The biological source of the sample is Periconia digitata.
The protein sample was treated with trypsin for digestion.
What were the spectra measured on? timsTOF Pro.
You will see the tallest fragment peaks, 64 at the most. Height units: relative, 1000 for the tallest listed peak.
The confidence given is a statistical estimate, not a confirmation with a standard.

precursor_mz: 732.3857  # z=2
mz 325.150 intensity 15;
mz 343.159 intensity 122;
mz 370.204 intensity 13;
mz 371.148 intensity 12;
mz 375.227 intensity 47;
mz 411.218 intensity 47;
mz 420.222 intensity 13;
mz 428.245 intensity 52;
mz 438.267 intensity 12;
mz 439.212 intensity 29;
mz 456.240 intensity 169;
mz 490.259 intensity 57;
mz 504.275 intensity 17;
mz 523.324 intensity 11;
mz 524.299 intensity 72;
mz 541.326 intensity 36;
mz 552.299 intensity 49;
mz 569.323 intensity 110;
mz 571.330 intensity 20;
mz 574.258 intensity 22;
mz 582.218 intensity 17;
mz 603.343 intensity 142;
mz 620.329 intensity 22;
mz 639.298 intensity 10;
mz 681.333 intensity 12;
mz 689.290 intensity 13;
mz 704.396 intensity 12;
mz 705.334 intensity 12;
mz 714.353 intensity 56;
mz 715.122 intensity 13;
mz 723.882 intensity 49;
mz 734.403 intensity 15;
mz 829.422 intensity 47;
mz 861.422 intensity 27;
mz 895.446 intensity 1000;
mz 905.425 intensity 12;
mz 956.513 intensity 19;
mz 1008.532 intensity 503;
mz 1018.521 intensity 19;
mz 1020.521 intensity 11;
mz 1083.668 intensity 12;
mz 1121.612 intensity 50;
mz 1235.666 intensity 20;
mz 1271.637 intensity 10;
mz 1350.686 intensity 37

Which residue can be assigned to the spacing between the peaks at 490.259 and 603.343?
The spacing of 113.084 matches leucine or isoleucine (L/I), whose residue mass is 113.084.

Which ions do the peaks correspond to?
y3 +SIR 375.227, y4 +D 490.259, y5 +L 603.343, y7 +YE 895.446, y8 +L 1008.532, y9 +L 1121.612, y10 +N 1235.666, y11 +D 1350.686, b3 +LDN 343.159, b4 +L 456.240, b5 +L 569.323, b7 +YE 861.422, b3-H2O 325.150, b4-NH3 439.212, b5-NH3 552.299, b8-H2O 956.513, b11-H2O 1271.637, a4 428.245, prec-NH3 2+ 723.882, internal NLLY 504.275

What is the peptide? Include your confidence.
LDNLLYELDSIR (99%)

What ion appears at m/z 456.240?
The signal at m/z 456.240 corresponds to b4, namely the first 4 residues (LDNL), charge 1+.

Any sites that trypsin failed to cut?
There are none.

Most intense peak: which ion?
The ion observed at m/z 895.446 is y7. It represents the last 7 residues (YELDSIR), charge 1+.